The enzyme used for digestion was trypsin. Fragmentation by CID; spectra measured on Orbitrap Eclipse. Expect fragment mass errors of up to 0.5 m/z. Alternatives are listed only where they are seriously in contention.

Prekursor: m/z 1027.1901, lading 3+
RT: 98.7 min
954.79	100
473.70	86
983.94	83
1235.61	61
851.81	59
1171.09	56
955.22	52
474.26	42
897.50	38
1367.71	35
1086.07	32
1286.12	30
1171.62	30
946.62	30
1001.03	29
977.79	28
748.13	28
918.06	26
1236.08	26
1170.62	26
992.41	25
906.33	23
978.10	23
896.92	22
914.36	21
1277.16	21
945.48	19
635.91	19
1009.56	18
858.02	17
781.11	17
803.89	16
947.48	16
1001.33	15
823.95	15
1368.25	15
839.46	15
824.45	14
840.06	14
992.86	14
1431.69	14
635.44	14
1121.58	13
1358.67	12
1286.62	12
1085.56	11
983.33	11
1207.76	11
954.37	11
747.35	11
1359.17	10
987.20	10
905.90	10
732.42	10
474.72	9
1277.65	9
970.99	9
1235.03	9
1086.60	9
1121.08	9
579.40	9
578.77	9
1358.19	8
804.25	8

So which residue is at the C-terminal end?
Leucine or isoleucine, L/I.

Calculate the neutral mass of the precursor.
3078.548 Da, found by subtracting 1.00728 from the m/z and multiplying the difference by 3.

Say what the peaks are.
473.70	b6^2+
578.77	b8^2+
732.42	b4
803.89	b12^2+
839.46	y7
896.92	b14^2+ or y16-H2O^2+
905.90	y16^2+
946.62	b6
947.48	b6 M+1
954.79	b23^3+
970.99	b15^2+
983.94	b24^3+
1085.56	b17^2+
1121.08	b18^2+
1171.09	b19^2+
1235.61	b20^2+
1286.12	b21^2+
1431.69	b23^2+

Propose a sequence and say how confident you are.
[TMTpro]-GRVDVDPLISHIADFDDAVETYQSL (99%)

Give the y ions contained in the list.
y7 and y16.

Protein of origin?
Myo-inositol 2-dehydrogenase (KY5_0161c, A0A291Q0G0), residues 334 to 358.

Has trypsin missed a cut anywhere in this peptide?
1 missed: after R2.